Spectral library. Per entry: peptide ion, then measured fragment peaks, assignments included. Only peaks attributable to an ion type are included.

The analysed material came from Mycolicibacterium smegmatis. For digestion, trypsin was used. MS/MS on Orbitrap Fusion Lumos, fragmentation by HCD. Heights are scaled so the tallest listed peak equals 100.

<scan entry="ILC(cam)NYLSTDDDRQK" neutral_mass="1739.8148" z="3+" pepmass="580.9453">
<mass>1354.616 1240.574 1223.556 1077.511 1060.493 1059.505 964.428 946.420 877.397 814.369 776.351 757.827 749.316 677.812 664.310 661.323 620.791 551.225 539.259 482.718 438.143 431.271 391.196 388.164 387.205 331.166 278.112 275.080 274.121 250.118 227.174 199.180 147.112</mass>
<rel_int>6 12 2 28 2 4 74 8 25 48 12 100 30 31 6 11 14 15 14 14 38 12 7 5 5 4 7 28 8 6 22 77 4</rel_int>
<annotation>"y11" "y10" "y10-NH3" "y9" "y9-NH3" "y9-H2O" "y8" "y8-H2O" "y7" "y13²⁺" "y6" "y12²⁺" "y12-NH3²⁺" "y11²⁺" "b5" "y5" "y10²⁺" "LC(cam)NY internal" "y9²⁺" "y8²⁺" "C(cam)NY internal" "y3" "NYL internal" "LC(cam)N internal" "b3" "y5²⁺" "NY internal" "C(cam)N internal" "LC(cam) internal" "NY-CO internal" "b2" "a2" "y1"</annotation>
</scan>
Match probability: 99%

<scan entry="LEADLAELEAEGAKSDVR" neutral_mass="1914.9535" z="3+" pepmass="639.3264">
<mass>1374.679 1304.647 1303.650 1174.601 1061.517 932.476 901.937 837.418 802.402 801.898 744.386 732.398 687.845 652.324 643.319 613.313 587.805 531.265 476.246 429.198 411.186 371.189 316.112 314.170 300.154 274.186 243.133 215.138 201.086 175.118</mass>
<rel_int>6 7 6 16 23 36 18 100 19 15 30 29 48 22 7 8 16 8 13 16 8 5 6 18 15 84 70 83 11 12</rel_int>
<annotation>"y13" "y12 13C" "y12" "y11" "y10" "y9" "y17²⁺" "y16²⁺" "y15²⁺ 13C" "y15²⁺" "y14²⁺" "y7" "y13²⁺" "y12²⁺" "y12-H2O²⁺" "b6" "y11²⁺" "y10²⁺" "y4" "b4" "b4-H2O" "ADLA internal" "EAD internal" "b3" "ADL internal" "y2" "b2" "a2" "EA internal" "y1"</annotation>
</scan>
Match probability: 99%

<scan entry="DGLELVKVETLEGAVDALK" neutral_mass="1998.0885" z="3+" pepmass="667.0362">
<mass>1145.591 1084.577 1066.575 848.475 802.426 792.962 686.885 673.384 627.332 545.328 446.259 415.179 343.160 331.233 286.138 228.133</mass>
<rel_int>22 18 23 19 81 24 48 100 18 16 49 18 37 18 48 83</rel_int>
<annotation>"y11" "b10" "b10-H2O" "y16-H2O²⁺" "y8" "y15²⁺" "y13²⁺" "y7" "b6" "y5" "y4" "b4" "GAVD internal" "y3" "b3" "GAV internal"</annotation>
</scan>
Match probability: 99%